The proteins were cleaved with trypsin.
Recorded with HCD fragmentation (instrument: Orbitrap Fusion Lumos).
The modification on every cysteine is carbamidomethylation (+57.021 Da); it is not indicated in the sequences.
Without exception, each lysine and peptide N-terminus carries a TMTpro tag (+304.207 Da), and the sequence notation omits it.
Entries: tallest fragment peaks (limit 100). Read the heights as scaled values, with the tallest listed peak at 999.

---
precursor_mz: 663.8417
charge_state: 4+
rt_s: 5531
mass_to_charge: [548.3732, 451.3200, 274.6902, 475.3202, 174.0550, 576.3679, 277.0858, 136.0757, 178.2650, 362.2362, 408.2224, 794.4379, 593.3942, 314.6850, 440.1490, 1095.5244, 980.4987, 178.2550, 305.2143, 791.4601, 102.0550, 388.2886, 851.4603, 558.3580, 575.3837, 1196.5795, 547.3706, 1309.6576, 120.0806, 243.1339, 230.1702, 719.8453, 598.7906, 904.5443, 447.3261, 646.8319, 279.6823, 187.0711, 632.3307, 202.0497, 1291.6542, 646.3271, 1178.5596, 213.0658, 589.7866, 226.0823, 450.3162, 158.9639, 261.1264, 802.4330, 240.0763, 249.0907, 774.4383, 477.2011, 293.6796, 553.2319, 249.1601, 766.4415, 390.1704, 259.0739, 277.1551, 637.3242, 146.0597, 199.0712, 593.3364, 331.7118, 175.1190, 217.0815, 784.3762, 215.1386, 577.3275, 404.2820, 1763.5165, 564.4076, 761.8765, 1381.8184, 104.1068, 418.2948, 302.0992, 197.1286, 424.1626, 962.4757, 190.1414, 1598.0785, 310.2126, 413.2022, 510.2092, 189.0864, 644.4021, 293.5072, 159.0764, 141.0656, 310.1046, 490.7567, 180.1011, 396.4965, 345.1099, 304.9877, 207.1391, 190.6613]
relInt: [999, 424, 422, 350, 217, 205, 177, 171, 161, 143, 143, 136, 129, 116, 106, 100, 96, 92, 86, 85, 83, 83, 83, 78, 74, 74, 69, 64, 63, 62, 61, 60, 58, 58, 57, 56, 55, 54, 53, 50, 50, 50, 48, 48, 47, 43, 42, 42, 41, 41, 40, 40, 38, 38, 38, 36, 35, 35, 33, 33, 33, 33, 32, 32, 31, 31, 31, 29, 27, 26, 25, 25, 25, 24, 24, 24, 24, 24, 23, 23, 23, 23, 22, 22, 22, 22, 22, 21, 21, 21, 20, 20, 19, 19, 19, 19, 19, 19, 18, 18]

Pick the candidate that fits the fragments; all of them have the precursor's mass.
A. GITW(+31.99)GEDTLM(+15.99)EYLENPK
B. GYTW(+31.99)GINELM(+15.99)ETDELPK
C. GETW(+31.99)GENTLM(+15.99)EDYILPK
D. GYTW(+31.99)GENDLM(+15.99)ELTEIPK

Option A: GITW(+31.99)GEDTLM(+15.99)EYLENPK. Matching the b and y ions to the spectrum gives 15 for A, 4 for B, 4 for C and 4 for D.

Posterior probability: 90%
Marked peaks: 102.0550 = imm(E), 136.0757 = imm(Y), 159.0764 = GE-CO internal, 187.0711 = GE internal, 189.0864 = DT-CO internal, 197.1286 = IT-H2O internal, 199.0712 = DT-H2O internal, 215.1386 = IT internal, 217.0815 = DT internal, 243.1339 = LE internal, 249.0907 = M(+15.99)E-CO internal, 249.1601 = YL-CO internal, 259.0739 = M(+15.99)E-H2O internal, 261.1264 = LM(+15.99) internal, 274.6902 = y2++, 277.0858 = M(+15.99)E internal, 277.1551 = YL internal, 302.0992 = GED internal, 305.2143 = cleaved tag, 331.7118 = y3++, 362.2362 = b1, 390.1704 = LM(+15.99)E internal, 440.1490 = M(+15.99)EY internal, 447.3261 = a2, 451.3200 = y1, 475.3202 = b2, 477.2011 = DTLM(+15.99) internal, 548.3732 = y2, 553.2319 = LM(+15.99)EY internal, 558.3580 = b3-H2O, 576.3679 = b3, 644.4021 = y3-H2O, 766.4415 = a4, 774.4383 = y4-NH3, 791.4601 = y4, 794.4379 = b4, 851.4603 = b5, 904.5443 = y5, 980.4987 = b6, 1095.5244 = b7, 1178.5596 = b8-H2O, 1196.5795 = b8, 1291.6542 = b9-H2O, 1309.6576 = b9